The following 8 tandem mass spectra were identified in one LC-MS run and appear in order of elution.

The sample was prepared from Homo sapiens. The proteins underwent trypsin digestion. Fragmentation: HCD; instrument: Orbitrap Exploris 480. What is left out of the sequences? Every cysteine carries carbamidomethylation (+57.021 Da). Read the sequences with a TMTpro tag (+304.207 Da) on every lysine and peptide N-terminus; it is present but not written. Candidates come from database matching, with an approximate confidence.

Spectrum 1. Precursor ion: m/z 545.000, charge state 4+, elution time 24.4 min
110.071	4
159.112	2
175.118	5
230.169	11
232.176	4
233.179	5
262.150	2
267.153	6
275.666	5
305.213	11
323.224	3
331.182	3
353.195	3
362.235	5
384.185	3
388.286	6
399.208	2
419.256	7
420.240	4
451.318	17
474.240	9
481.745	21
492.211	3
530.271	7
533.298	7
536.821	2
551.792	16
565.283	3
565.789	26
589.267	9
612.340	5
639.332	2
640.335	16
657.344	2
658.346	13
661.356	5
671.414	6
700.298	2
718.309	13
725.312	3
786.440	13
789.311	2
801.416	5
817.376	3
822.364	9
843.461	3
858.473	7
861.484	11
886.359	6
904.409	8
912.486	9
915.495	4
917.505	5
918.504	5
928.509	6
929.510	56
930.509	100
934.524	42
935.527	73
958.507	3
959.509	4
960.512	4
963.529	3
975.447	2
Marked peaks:
y1 +R	175.118
y2 +S	262.150
y3 +H	399.208
b3^2 +ERD	353.195
b6^2 +EAG	481.745
b7^2 +P	530.271
b8^2 +A	565.789
y6-64	789.311
y7-64	886.359
immonium H	110.071
intact tag	305.213
Candidates, best first:
  ERDEAGPAPPCM(ox)M(ox)HSR [0.90]
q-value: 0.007; Protein: Tubulointerstitial nephritis antigen-like (TINAGL1, Q9GZM7); Neutral mass: 2175.971 Da; Residues the ladder does not order: E1-D3, E4-G6, P9-M13

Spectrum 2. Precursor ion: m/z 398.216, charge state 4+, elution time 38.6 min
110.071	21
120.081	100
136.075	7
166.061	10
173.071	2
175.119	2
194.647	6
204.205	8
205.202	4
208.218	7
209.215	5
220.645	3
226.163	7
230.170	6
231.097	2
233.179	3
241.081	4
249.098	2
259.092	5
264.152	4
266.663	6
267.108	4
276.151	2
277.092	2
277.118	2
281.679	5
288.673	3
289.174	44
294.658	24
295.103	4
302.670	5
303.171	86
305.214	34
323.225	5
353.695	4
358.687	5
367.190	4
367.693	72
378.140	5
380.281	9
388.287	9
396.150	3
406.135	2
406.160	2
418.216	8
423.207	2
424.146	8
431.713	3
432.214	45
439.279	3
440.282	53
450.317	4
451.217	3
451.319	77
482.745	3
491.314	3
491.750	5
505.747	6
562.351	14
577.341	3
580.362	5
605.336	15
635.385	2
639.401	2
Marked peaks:
y1 +K	451.319
y1^2	226.163
y2 +E	580.362
b2 +YH	605.336
b2^2	303.171
b3^2 +E	367.693
b4^2 +E	432.214
b5^2 +F	505.747
y2-18	562.351
y2-18^2	281.679
b3-18^2	358.687
b4-18^2	423.207
a1	440.282
a2	577.341
internal EE-28	231.097
internal EE-18	241.081
internal HE-18	249.098
internal EE	259.092
internal HE	267.108
internal EF	277.118
internal HEE-18	378.140
internal HEE	396.150
internal EEF	406.160
immonium H	110.071
immonium F	120.081
immonium Y	136.075
intact tag	305.214
Candidates, best first:
  YHEEFEK [0.90]
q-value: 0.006; Protein: LIM and SH3 domain protein 1 (LASP1, Q14847); Neutral mass: 1588.835 Da; Residues the ladder does not order: Y1-H2

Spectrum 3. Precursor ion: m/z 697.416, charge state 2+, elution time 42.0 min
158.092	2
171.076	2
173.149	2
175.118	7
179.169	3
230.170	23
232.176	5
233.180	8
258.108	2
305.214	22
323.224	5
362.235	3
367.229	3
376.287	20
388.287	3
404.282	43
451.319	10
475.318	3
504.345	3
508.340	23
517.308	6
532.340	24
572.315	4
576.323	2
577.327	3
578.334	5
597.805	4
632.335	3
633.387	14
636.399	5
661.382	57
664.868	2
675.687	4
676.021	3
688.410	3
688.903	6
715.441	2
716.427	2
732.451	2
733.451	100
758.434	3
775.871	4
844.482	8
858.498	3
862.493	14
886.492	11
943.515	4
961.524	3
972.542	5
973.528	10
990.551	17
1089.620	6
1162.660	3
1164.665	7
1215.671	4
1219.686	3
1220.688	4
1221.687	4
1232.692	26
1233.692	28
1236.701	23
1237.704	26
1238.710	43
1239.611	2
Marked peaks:
y1 +K	451.319
y2 +G	508.340
y3 +Q	636.399
y4 +P	733.451
y4^2	367.229
y5 +E	862.493
y6 +Q	990.551
b1 +V	404.282
b2 +Q	532.340
b3 +E	661.382
b4 +P	758.434
b5 +Q	886.492
b6 +G	943.515
y4-18	715.441
y4-17	716.427
y5-18	844.482
y6-18	972.542
y6-17	973.528
a1	376.287
a2	504.345
a3	633.387
a5	858.498
precursor-18^2	688.410
precursor-17^2	688.903
internal QE	258.108
intact tag	305.214
Candidates, best first:
  VQEPQGK [0.99]
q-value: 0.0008; Protein: Vitamin K epoxide reductase complex subunit 1 (VKORC1, Q9BQB6); Neutral mass: 1392.817 Da; Residues the ladder does not order: none

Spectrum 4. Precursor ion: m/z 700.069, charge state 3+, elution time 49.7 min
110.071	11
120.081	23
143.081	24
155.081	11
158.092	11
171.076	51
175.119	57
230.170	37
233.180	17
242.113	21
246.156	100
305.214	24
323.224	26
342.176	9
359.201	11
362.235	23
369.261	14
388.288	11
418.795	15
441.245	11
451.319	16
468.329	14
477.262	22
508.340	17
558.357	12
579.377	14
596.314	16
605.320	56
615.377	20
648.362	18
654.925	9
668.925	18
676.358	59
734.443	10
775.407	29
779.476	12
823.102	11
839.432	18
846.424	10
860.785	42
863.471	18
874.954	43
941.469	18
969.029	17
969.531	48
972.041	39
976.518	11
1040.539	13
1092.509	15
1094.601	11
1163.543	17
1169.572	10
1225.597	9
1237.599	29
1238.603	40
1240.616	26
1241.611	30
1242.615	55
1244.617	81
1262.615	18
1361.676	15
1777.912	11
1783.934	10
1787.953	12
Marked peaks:
y1 +R	175.119
y2 +A	246.156
y10	1092.509
y11 +A	1163.543
y12 +V	1262.615
y13 +V	1361.676
b1^2 +K	369.261
b2^2 +V	418.795
b3^2 +V	468.329
b7^2	668.925
b8^2 +M	734.443
y1-17	158.092
intact tag	305.214
Candidates, best first:
  KVVATTQMQAADAR [0.99]
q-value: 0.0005; Protein: Aminopeptidase N (ANPEP, P15144); Neutral mass: 2097.185 Da; Residues the ladder does not order: T5-Q7, Q9-D12

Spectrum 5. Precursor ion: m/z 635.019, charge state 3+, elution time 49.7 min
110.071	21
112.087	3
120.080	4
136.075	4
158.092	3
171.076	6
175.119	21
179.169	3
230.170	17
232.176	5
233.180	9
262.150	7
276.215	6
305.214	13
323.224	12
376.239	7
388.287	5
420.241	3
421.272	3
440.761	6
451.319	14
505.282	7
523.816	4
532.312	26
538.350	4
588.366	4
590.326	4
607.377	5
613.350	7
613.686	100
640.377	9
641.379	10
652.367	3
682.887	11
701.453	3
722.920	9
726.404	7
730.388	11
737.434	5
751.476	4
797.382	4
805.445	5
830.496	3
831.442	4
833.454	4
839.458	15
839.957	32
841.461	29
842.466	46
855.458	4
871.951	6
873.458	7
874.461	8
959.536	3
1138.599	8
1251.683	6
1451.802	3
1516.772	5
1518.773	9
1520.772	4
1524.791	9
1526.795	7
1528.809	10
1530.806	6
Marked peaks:
y1 +R	175.119
y4 +GSK	751.476
y4^2	376.239
y5^2 +E	440.761
y6^2 +E	505.282
y7 +E	1138.599
y8 +I	1251.683
y9^2 +L	682.887
y10 +S	1451.802
y10^2	726.404
b3 +M(ox)SL	652.367
y1-17	158.092
b3-64	588.366
b4-64	701.453
b5-64	830.496
b6-64	959.536
precursor-64^3	613.686
immonium R-17	112.087
intact tag	305.214
Candidates, best first:
  M(ox)SLIEEEGSKR [0.90]
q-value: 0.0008; Protein: Glycogen phosphorylase, liver form (PYGL, P06737); Neutral mass: 1902.035 Da; Residues the ladder does not order: G8-K10

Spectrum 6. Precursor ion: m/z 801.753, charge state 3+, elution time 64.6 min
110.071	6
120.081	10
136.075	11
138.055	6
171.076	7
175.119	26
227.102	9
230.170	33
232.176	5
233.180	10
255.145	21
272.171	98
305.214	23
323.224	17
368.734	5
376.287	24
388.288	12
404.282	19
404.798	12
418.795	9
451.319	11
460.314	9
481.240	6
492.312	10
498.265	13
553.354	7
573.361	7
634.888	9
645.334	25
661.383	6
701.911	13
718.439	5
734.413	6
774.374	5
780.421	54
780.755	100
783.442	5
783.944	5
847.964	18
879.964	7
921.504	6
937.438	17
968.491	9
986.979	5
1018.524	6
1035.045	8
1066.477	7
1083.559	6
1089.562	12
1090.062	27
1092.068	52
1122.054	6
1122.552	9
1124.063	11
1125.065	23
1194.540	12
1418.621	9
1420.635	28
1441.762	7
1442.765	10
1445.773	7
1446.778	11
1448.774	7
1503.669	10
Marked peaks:
y1 +R	175.119
y2 +P	272.171
y4 +PE	498.265
y5 +F	645.334
y6 +E	774.374
y7 +Y	937.438
y8 +E	1066.477
y9 +Q	1194.540
y11 +PE	1420.635
b1 +V	404.282
b2^2 +K	418.795
b3^2 +M(ox)	492.312
b9^2	879.964
y2-17	255.145
y4-17	481.240
y12-64	1503.669
a1	376.287
precursor-64^3	780.421
immonium F	120.081
immonium Y	136.075
intact tag	305.214
precursor-64^3 iso1	780.755
Candidates, best first:
  VKM(ox)PEQEYEFPEPR [0.99]
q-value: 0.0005; Protein: Anthrax toxin receptor 1 (ANTXR1, Q9H6X2); Neutral mass: 2402.237 Da; Residues the ladder does not order: P4-E5, P11-E12

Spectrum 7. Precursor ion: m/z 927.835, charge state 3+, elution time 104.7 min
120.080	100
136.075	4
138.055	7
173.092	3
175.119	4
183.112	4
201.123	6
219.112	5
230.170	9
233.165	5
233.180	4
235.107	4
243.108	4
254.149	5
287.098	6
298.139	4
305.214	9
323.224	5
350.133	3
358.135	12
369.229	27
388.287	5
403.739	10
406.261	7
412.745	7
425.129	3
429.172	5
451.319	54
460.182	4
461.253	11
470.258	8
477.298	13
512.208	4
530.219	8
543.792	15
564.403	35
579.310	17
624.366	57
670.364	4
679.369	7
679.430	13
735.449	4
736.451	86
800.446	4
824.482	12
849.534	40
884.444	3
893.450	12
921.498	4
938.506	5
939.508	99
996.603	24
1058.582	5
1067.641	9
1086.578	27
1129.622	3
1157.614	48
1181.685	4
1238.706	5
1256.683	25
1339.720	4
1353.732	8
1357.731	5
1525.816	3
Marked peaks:
y1 +K	451.319
y2 +I	564.403
y3 +D	679.430
y4 +G	736.451
y5 +I	849.534
y6 +F	996.603
y7 +A	1067.641
y8 +N	1181.685
y9 +G	1238.706
y10 +D	1353.732
y12 +TA	1525.816
b1 +T	406.261
b2 +A	477.298
b3 +F	624.366
b5 +IS	824.482
b6 +D	939.508
b7 +F	1086.578
b8 +A	1157.614
b9 +V	1256.683
b10 +T	1357.731
b6-18	921.498
b10-18	1339.720
a7	1058.582
a8	1129.622
internal TA	173.092
internal IS-18	183.112
internal IS	201.123
internal AF	219.112
internal GNA	243.108
internal DGN	287.098
internal SDF	350.133
internal ADGN	358.135
immonium F	120.080
intact tag	305.214
Candidates, best first:
  TAFISDFAVTADGNAFIGDIK [0.99]
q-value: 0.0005; Protein: Inter-alpha-trypsin inhibitor heavy chain H1 (ITIH1, P19827); Neutral mass: 2780.483 Da; Residues the ladder does not order: I4-S5

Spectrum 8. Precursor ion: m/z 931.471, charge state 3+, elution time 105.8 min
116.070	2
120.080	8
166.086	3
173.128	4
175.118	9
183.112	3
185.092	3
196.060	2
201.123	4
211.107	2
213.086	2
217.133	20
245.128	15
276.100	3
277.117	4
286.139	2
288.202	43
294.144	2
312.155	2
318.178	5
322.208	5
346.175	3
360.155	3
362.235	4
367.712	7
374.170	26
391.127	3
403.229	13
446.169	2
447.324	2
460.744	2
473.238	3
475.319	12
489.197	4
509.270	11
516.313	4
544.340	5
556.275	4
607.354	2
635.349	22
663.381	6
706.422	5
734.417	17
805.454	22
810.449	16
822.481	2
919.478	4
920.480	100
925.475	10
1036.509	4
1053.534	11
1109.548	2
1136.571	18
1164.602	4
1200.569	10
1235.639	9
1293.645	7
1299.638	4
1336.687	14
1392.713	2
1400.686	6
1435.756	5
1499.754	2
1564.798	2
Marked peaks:
y1 +R	175.118
y2 +L	288.202
y3 +D	403.229
y4 +I	516.313
y5 +F	663.381
y6 +F	810.449
y7 +D	925.475
y8 +Q	1053.534
y9 +M(ox)	1200.569
y10 +V	1299.638
y11 +T	1400.686
y12 +V	1499.754
b1 +G	362.235
b2 +I	475.319
b3 +C	635.349
b4 +V	734.417
b5 +A	805.454
b6 +D	920.480
b8 +PF	1164.602
b9 +E	1293.645
b10 +V	1392.713
y8-17	1036.509
y9-64	1136.571
y10-64	1235.639
y11-64	1336.687
y12-64	1435.756
y13-64	1564.798
a2	447.324
a3	607.354
a4	706.422
internal VT-28	173.128
internal VT-18	183.112
internal DP-28	185.092
internal VT	201.123
internal DP	213.086
internal PF-28	217.133
internal PF	245.128
internal M(ox)Q	276.100
internal FE	277.117
internal VAD	286.139
internal DPF	360.155
internal PFE	374.170
internal M(ox)QD	391.127
internal CVAD	446.169
internal PFEV	473.238
internal DPFE	489.197
immonium F	120.080
Candidates, best first:
  GICVADPFEVTVM(ox)QDFFIDLR [0.99]
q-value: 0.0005; Protein: Complement C3 (C3, P01024); Neutral mass: 2791.391 Da; Residues the ladder does not order: P7-F8